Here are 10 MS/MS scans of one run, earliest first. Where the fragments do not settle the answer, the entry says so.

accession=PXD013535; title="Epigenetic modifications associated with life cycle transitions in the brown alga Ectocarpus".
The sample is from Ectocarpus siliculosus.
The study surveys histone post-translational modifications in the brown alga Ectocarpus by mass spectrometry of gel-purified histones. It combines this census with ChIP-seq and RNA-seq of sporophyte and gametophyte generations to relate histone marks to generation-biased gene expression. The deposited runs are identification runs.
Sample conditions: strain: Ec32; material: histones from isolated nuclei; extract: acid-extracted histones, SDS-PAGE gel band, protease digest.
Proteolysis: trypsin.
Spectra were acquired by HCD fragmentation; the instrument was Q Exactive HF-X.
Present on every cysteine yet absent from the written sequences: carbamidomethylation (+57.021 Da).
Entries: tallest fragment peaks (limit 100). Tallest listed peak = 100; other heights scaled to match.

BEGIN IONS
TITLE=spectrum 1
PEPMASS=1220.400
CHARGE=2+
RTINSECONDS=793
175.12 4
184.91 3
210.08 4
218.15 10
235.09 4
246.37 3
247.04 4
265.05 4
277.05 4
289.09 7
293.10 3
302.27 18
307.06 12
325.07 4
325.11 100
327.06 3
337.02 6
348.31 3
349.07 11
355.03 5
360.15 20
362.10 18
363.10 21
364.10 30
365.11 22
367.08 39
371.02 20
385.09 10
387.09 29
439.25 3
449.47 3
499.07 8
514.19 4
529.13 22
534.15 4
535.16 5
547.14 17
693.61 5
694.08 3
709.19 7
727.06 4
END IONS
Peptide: not identified
Precursor neutral mass: 2438.785 Da

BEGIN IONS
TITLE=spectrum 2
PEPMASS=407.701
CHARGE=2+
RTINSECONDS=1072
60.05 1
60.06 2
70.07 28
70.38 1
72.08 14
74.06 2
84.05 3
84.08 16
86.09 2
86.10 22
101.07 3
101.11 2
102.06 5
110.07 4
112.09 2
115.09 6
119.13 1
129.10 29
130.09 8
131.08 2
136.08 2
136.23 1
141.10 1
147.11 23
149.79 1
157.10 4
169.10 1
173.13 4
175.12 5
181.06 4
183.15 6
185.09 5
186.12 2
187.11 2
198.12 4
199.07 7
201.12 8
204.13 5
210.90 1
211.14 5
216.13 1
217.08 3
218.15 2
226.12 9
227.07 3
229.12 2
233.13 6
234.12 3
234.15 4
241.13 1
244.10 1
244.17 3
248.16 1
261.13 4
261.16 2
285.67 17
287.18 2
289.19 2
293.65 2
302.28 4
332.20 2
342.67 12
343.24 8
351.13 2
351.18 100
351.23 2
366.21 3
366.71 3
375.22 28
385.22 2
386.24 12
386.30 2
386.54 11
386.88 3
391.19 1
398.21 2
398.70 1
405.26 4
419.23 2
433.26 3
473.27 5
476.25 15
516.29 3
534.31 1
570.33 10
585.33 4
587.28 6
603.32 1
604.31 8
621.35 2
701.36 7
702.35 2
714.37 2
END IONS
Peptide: EDPSPAAK - 95%
Modifications: none
Protein match: Large ribosomal subunit protein uL18 C-terminal eukaryotes domain-containing protein (Esi_0062_0008, D8LR22)
Residues: 279-286
Organism: Ectocarpus siliculosus
Precursor neutral mass: 813.387 Da
Fragment annotation:
| m/z | ion |
|---|---|
| 129.10 | y1-H2O |
| 70.07 | Imm-P |
| 147.11 | y1 |
| 285.67 | y6++ |
| 84.08 | Imm-K-NH3 |
| 386.24 | y4 |
| 570.33 | y6 |
| 201.12 | y2-NH3 |
| 130.09 | y1-NH3 |
| 473.27 | y5 |
| 102.06 | a1 |
| 227.07 | b2-H2O |
| 217.08 | a2 |
| 84.05 | Imm-E-H2O |
| 218.15 | y2 |
| 101.11 | Imm-K |
| 289.19 | y3 |
| 60.05 | Imm-S |

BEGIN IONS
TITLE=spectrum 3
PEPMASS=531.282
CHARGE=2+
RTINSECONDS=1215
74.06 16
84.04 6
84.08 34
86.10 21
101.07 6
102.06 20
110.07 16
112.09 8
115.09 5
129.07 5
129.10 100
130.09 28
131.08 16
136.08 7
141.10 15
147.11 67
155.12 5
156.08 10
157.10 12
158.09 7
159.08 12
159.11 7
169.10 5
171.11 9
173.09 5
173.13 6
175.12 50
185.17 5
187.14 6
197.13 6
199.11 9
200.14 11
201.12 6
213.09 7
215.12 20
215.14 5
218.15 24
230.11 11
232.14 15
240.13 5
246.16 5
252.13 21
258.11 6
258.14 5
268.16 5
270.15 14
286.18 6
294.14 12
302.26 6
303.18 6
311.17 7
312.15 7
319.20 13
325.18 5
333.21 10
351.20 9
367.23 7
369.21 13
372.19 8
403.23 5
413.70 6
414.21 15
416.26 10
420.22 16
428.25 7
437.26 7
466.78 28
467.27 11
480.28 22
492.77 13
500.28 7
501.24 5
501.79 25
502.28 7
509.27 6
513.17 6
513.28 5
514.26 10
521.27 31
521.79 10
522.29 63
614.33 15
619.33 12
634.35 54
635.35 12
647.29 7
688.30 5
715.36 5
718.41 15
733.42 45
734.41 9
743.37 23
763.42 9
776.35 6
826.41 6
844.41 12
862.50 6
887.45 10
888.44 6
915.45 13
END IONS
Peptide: RAADSLETAK - 85% or another sequence or form - 15%
Modifications: none
Protein match: Eukaryotic translation initiation factor 3 k subunit (EIF3k, D8LF51)
Residues: 74-83
Organism: Ectocarpus siliculosus
Precursor neutral mass: 1060.549 Da
Fragment annotation:
| m/z | ion |
|---|---|
| 129.10 | y1-H2O |
| 147.11 | y1 |
| 84.08 | Imm-K-NH3 |
| 130.09 | y1-NH3 |
| 218.15 | y2 |
| 743.37 | b7 |
| 86.10 | Imm-L/I |
| 102.06 | Imm-E |
| 74.06 | Imm-T |
| 414.21 | b4 |
| 614.33 | b6 |
| 915.45 | b9 |
| 319.20 | y3 |
| 844.41 | b8 |
| 200.14 | y2-H2O |
| 887.45 | y9-H2O |
| 112.09 | Imm-R-NH3 |
| 372.19 | b7++ |
| 413.70 | b8-H2O++ |
| 826.41 | b8-H2O |
| 84.04 | Imm-E-H2O |
| 888.44 | y9-NH3 |
| 201.12 | y2-NH3 |
| 258.11 | internal AAD |
| 501.24 | b5 |

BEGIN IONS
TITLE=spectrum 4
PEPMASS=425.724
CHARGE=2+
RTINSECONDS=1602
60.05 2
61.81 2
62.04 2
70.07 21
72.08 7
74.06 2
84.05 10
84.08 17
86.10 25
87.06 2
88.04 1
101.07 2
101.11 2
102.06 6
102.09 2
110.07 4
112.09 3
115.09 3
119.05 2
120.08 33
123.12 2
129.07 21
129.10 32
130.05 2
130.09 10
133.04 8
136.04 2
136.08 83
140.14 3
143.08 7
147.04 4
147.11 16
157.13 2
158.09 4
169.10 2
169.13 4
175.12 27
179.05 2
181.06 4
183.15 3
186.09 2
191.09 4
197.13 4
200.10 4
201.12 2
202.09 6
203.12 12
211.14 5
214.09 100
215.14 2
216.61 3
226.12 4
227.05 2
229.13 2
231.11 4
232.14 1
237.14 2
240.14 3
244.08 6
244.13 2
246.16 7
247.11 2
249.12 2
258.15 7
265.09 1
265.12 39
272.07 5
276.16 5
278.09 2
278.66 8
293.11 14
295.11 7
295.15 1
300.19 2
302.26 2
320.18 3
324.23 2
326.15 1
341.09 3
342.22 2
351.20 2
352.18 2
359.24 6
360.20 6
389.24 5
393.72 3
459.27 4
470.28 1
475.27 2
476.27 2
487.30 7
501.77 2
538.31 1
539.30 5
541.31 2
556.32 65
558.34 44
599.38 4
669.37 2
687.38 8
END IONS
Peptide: YEAQIAR - 98%
Modifications: none
Protein match: Uncharacterized protein (Esi_0015_0135, D8LFM2)
Residues: 217-223
Organism: Ectocarpus siliculosus
Precursor neutral mass: 849.433 Da
Fragment annotation:
| m/z | ion |
|---|---|
| 136.08 | Imm-Y |
| 558.34 | y5 |
| 265.12 | a2 |
| 175.12 | y1 |
| 86.10 | Imm-L/I |
| 293.11 | b2 |
| 84.05 | Imm-E-H2O |
| 687.38 | y6 |
| 487.30 | y4 |
| 246.16 | y2 |
| 102.06 | Imm-E |
| 359.24 | y3 |
| 158.09 | y1-NH3 |
| 112.09 | Imm-R-NH3 |
| 101.07 | Imm-Q |
| 229.13 | y2-NH3 |
| 342.22 | y3-NH3 |
| 541.31 | y5-NH3 |
| 669.37 | y6-H2O |
| 470.28 | y4-NH3 |

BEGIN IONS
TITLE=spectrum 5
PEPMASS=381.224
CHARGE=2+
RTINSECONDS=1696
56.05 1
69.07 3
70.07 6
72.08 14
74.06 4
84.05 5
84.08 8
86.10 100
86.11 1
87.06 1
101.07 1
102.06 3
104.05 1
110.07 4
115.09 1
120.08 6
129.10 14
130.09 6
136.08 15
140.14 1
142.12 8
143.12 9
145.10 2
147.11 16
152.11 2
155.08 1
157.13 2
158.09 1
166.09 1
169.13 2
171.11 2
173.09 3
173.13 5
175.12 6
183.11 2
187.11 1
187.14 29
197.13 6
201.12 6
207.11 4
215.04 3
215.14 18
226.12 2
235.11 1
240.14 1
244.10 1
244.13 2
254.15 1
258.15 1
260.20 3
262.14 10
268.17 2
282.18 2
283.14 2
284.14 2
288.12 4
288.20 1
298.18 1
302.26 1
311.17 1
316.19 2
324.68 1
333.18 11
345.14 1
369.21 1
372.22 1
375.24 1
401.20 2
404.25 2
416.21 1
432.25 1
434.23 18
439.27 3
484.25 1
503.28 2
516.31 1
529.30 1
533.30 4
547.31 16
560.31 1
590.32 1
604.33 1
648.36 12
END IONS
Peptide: ITITADK - 95%
Modifications: none
Protein match: Molecular chaperones GRP78/BiP/KAR2, HSP70 superfamily (HSP, D7FQC8)
Residues: 526-532
Organism: Ectocarpus siliculosus
Precursor neutral mass: 760.433 Da
Fragment annotation:
| m/z | ion |
|---|---|
| 86.10 | Imm-L/I |
| 187.14 | a2 |
| 434.23 | y4 |
| 215.14 | b2 |
| 147.11 | y1 |
| 547.31 | y5 |
| 129.10 | y1-H2O |
| 648.36 | y6 |
| 333.18 | y3 |
| 262.14 | y2 |
| 84.08 | Imm-K-NH3 |
| 197.13 | b2-H2O |
| 130.09 | y1-NH3 |
| 74.06 | Imm-T |
| 288.12 | internal TAD |
| 173.09 | internal TA |
| 244.13 | y2-H2O |
| 316.19 | internal TIT |
| 401.20 | internal ITAD |
| 145.10 | internal TA-CO |
| 529.30 | y5-H2O |
| 372.22 | precursor-H2O++ |
| 416.21 | y4-H2O |
| 155.08 | internal TA-H2O |
| 298.18 | internal TIT-H2O |

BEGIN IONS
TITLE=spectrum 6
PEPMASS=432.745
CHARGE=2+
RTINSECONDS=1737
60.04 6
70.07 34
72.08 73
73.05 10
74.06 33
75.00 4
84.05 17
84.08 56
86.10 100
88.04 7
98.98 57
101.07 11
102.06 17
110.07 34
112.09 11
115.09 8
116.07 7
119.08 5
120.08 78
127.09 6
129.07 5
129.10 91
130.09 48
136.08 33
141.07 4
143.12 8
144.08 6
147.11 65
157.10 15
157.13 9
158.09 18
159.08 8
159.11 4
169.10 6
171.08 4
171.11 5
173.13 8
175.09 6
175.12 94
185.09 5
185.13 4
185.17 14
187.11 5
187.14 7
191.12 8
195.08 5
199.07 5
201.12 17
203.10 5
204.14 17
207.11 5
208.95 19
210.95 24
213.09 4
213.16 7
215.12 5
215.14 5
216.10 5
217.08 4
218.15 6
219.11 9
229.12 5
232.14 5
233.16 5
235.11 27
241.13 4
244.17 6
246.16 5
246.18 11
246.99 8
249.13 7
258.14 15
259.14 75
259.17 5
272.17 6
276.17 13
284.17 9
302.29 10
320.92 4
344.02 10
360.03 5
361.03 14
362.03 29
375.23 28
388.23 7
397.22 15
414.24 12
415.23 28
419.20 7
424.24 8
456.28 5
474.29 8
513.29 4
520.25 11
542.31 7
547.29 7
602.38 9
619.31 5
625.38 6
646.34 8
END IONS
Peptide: DFKEVVK - 85% or another sequence or form - 15%
Modifications: none
Protein match: Uncharacterized protein (Esi_0062_0100, D8LR61)
Residues: 227-233
Organism: Ectocarpus siliculosus
Precursor neutral mass: 863.475 Da
Fragment annotation:
| m/z | ion |
|---|---|
| 129.10 | y1-H2O |
| 120.08 | Imm-F |
| 72.08 | Imm-V |
| 147.11 | y1 |
| 84.08 | Imm-K-NH3 |
| 130.09 | y1-NH3 |
| 375.23 | y6++ |
| 235.11 | a2 |
| 84.05 | Imm-E-H2O |
| 102.06 | Imm-E |
| 246.18 | y2 |
| 520.25 | b4 |
| 602.38 | y5 |
| 424.24 | precursor-NH3++ |
| 474.29 | y4 |
| 88.04 | a1 |
| 619.31 | b5 |
| 456.28 | y4-H2O |

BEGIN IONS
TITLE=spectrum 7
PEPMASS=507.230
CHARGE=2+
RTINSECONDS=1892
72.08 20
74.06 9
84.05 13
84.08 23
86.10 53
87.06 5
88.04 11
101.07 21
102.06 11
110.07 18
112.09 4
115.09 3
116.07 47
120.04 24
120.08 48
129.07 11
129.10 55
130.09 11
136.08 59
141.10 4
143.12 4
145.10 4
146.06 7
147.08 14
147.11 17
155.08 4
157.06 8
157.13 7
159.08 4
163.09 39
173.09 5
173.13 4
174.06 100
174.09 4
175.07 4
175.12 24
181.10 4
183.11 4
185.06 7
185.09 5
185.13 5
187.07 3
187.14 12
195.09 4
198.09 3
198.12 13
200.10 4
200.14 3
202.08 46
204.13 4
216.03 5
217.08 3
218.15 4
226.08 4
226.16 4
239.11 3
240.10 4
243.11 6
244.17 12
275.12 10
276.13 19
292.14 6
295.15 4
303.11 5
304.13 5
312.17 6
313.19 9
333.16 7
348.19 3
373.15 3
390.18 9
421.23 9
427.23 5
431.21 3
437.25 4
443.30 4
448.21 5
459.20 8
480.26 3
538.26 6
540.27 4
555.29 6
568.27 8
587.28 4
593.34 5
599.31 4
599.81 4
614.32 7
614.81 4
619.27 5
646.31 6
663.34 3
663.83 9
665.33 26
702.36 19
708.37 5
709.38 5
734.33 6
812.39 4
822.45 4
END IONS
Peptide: none found
Precursor neutral mass: 1012.445 Da

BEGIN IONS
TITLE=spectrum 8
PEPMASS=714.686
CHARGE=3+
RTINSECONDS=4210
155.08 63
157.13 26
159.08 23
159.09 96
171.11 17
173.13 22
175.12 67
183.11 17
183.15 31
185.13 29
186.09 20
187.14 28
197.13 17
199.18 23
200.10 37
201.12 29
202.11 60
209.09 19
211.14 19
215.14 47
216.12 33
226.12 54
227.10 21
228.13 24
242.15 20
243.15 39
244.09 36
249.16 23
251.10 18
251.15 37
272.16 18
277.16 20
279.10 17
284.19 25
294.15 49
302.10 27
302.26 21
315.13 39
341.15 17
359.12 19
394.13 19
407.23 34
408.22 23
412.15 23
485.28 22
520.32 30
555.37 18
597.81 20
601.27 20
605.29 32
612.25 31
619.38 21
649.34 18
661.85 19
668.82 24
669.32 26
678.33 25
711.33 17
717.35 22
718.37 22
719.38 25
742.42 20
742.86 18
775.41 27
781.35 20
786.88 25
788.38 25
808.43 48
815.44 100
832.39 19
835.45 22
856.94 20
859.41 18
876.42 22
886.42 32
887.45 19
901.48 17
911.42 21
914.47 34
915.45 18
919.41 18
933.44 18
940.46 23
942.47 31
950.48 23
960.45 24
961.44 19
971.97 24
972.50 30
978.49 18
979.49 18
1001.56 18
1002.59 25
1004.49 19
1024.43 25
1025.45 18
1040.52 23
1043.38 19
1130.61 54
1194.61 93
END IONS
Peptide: unidentified
Precursor neutral mass: 2141.036 Da

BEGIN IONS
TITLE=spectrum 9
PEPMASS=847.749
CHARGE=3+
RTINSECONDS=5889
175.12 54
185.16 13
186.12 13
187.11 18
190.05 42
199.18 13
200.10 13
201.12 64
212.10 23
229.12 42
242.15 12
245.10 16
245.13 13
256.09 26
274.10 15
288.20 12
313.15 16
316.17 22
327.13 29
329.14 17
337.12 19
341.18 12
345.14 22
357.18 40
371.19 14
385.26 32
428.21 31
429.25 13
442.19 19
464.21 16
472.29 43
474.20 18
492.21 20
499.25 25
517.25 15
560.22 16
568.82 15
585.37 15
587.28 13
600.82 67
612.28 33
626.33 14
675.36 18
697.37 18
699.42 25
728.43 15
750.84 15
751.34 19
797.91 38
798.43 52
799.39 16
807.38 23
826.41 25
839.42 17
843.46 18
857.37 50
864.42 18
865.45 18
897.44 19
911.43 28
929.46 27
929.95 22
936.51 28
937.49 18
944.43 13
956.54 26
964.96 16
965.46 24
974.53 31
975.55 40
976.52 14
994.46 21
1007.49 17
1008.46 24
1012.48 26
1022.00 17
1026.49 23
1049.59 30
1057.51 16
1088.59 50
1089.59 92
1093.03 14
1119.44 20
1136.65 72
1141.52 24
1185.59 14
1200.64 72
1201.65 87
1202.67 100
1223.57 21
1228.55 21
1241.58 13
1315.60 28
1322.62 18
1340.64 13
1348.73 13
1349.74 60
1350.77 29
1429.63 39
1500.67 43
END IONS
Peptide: not identified
Precursor neutral mass: 2540.225 Da

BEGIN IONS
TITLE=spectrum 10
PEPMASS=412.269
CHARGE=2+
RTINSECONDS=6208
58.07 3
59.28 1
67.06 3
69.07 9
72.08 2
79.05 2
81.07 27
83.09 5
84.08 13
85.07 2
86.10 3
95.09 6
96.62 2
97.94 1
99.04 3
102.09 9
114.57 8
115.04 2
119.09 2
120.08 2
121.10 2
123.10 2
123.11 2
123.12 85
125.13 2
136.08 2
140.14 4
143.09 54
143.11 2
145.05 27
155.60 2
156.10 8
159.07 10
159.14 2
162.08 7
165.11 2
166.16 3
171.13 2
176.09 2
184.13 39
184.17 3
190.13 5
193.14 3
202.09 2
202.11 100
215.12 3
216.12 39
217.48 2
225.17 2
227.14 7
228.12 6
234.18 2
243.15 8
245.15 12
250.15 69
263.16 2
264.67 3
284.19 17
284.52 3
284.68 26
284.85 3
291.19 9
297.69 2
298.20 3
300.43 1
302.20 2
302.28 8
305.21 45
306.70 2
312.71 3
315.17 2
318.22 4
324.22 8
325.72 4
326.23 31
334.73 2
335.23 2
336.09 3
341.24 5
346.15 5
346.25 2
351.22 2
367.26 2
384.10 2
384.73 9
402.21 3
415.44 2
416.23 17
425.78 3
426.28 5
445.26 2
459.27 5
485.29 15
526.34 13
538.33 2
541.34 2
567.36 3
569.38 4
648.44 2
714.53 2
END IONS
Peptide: unidentified
Precursor neutral mass: 822.523 Da